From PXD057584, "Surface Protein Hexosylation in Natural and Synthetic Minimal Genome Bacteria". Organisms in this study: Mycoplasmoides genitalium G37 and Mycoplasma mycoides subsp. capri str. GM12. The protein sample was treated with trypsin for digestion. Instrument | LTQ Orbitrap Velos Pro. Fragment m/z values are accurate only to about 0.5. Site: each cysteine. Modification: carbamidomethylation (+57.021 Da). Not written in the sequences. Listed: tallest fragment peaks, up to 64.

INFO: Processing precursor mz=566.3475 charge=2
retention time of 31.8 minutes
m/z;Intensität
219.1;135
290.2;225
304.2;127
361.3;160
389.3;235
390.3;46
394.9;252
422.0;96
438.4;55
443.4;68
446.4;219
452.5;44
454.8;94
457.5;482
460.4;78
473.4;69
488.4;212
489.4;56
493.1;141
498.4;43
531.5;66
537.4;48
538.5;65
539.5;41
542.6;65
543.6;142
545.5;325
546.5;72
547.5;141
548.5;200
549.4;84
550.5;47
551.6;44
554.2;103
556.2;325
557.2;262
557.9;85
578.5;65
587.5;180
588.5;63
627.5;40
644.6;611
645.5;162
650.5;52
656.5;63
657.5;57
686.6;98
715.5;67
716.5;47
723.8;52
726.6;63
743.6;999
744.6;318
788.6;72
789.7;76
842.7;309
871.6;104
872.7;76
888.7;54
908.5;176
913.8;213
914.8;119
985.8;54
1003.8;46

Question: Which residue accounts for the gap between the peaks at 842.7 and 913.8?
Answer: The distance between the peaks is 71.1, which fits the residue mass of alanine (A), 71.0.

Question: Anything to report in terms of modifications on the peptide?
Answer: No reportable modification.

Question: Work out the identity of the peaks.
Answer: 446.4 = y4, 545.5 = y5 +V, 644.6 = y6 +V, 743.6 = y7 +V, 842.7 = y8 +V, 422.0 = y8++, 913.8 = y9 +A, 457.5 = y9++, 493.1 = y10++ +A, 219.1 = b2 +FA, 290.2 = b3 +A, 488.4 = b5 +VV, 587.5 = b6 +V, 686.6 = b7 +V, 985.8 = b10 +GNK, 627.5 = y6-NH3, 361.3 = a4, 460.4 = a5, 715.5 = a8, 389.3 = b4 or y3, 489.4 = b5 iso1, 546.5 = y5 iso1, 588.5 = b6 iso1, 645.5 = y6 iso1, 744.6 = y7 iso1, 914.8 = y9 iso1

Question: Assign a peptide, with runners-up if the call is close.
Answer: FAAVVVVGNKK
Certainty: 99%

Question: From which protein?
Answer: Small ribosomal subunit protein uS5 (rpsE, Q6MSP2, Mycoplasma mycoides), residues 70 to 80.

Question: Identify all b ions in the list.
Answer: b2, b3, b5, b6, b7 and b10.